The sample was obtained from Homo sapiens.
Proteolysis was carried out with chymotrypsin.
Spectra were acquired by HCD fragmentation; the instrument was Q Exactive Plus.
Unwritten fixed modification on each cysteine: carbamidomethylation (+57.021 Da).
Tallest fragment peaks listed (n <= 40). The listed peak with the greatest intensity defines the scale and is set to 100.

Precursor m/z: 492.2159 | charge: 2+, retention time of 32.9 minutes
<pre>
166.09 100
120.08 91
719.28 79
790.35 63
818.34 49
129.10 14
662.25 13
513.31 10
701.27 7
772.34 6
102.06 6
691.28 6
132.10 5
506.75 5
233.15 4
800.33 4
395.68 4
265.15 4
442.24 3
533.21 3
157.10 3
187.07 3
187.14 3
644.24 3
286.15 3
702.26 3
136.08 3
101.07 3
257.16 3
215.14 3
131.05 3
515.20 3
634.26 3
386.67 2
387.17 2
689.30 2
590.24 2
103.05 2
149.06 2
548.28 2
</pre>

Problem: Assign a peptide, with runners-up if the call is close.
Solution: ERCSEGVF
P(correct): 0.99

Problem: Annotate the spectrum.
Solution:
y1	166.09
y2	265.15
b2	286.15
b4	533.21
b5	662.25
b6	719.28
b7	818.34
b4-H2O	515.20
b5-H2O	644.24
b6-H2O	701.27
b7-H2O	800.33
a1	102.06
a5	634.26
a6	691.28
a7	790.35
int(GV-CO)	129.10
int(GV)	157.10
int(EG)	187.07
immonium F	120.08

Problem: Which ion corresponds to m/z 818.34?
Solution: At m/z 818.34: b7, corresponding to the first 7 residues (ERCSEGV), charge 1+.

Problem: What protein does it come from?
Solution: Splicing factor, proline- and glutamine-rich (SFPQ, P23246), residues 429 to 436.

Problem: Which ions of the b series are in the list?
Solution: b2, b4, b5, b6 and b7.